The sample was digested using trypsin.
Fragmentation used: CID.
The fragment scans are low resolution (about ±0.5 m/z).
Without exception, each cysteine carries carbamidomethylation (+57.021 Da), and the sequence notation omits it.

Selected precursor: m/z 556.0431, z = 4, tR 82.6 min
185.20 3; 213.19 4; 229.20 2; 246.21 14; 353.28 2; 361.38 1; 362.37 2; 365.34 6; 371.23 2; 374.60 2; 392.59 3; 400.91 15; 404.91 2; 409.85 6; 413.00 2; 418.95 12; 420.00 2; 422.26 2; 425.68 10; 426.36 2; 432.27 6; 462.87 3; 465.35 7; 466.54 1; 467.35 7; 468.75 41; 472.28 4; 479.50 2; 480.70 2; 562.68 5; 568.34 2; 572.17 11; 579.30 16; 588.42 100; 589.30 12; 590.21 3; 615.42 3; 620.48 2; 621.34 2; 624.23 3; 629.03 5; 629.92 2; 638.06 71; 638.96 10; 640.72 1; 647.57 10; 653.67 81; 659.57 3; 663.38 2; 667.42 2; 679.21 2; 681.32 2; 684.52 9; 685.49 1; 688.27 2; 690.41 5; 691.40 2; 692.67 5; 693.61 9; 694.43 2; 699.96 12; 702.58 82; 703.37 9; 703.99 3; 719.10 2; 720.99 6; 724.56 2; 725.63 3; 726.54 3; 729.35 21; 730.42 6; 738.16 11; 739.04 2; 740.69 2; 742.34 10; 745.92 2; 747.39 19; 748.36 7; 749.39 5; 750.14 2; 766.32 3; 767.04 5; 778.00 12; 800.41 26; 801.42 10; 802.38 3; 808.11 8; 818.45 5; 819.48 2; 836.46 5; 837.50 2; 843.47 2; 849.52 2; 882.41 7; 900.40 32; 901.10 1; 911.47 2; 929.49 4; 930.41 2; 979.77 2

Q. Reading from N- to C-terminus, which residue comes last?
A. Lysine [K].

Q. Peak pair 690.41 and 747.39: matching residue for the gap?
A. It works out to 56.98, which fits glycine (G) (residue mass 57.02).

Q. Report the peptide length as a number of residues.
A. Length: 20 residues.

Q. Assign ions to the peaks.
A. 246.21 y2+; 690.41 y6+; 747.39 y7+; 836.46 b7+; 418.95 b7++; 638.06 b11++; 425.68 b11+++; 702.58 b12++; 468.75 b12+++; 738.16 b13++; 229.20 y2-NH3+; 472.28 y4-H2O+; 800.41 y8-H2O+; 929.49 y9-H2O+; 684.52 y13-H2O++; 572.17 y5-NH3+ or b16-H2O+++; 579.30 b10-H2O++ or y11-H2O++; 588.42 y11++ or b10++; 693.61 y13++ or b12-H2O++; 691.40 y6+ 13C; 748.36 y7+ 13C; 801.42 y8-H2O+ 13C; 837.50 b7+ 13C

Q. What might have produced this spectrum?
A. VREHSNLPIEVEAGTVEDVK
Probability correct: 0.99

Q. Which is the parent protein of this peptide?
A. Probable nicotinate-nucleotide pyrophosphorylase [carboxylating] (B9G79_05505, A0A1Z3N6E7, Bdellovibrio bacteriovorus), residues 178 to 197.